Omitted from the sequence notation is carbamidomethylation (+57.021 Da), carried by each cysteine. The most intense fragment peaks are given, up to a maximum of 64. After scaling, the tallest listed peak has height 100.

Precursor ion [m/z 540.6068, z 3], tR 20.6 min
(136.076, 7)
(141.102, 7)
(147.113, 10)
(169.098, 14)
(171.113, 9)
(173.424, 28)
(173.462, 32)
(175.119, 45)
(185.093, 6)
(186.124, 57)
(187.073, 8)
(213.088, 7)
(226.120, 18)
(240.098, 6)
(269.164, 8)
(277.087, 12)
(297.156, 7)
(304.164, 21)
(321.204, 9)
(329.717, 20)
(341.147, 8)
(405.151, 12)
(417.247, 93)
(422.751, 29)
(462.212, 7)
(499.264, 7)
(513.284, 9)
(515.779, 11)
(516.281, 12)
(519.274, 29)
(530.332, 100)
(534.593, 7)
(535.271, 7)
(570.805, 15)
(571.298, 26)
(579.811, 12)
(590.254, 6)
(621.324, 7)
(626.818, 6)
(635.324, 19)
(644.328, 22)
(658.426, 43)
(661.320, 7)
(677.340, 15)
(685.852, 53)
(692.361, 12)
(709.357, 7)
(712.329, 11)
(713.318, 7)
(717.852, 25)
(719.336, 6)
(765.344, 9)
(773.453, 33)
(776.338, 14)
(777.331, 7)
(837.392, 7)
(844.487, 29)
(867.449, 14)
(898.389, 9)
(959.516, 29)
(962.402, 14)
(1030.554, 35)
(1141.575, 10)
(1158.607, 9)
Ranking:
#1 GKM[+15.9949]EQADADKILER 99%
Molecular formula: C66H114N20O25S | Precursor error: +0.1 ppm | Backbone bonds with an ion: 12 of 13 | Source protein: 3-hydroxyacyl-CoA dehydrogenase, NAD binding domain protein (hbd, D5RAC0)
Ion assignments: 530.332 (y4), 417.247 (y3), 186.124 (b2), 685.852 (y12-CH4SO(2+)), 175.119 (y1), 658.426 (y5), 1030.554 (y9), 773.453 (y6), 422.751 (y7(2+)), 519.274 (p-CH4SO(3+)), 844.487 (y7), 959.516 (y8), 571.298 (y10-NH3(2+)), 717.852 (y12(2+)), 644.328 (y11(2+)), 304.164 (y2), 329.717 (y5(2+)), 635.324 (y11-H2O(2+)), 570.805 (y10-H2O(2+)), 962.402 (b9), 776.338 (b7), 169.098 (b2-NH3), 579.811 (y10(2+)), 277.087 (internal-M[+15.9949]E), 516.281 (y9(2+) iso1), 712.329 (b7-CH4SO), 515.779 (y9(2+)), 1141.575 (y10-NH3), 321.204 (y5-NH3(2+)), 1158.607 (y10), 898.389 (b9-CH4SO), 187.073 (internal-AD), 590.254 (b5)

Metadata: Sample source (organism): Fusobacterium nucleatum subsp. nucleatum ATCC 23726. The protease used was trypsin. Mass spectrometer Orbitrap Fusion, fragmentation HCD.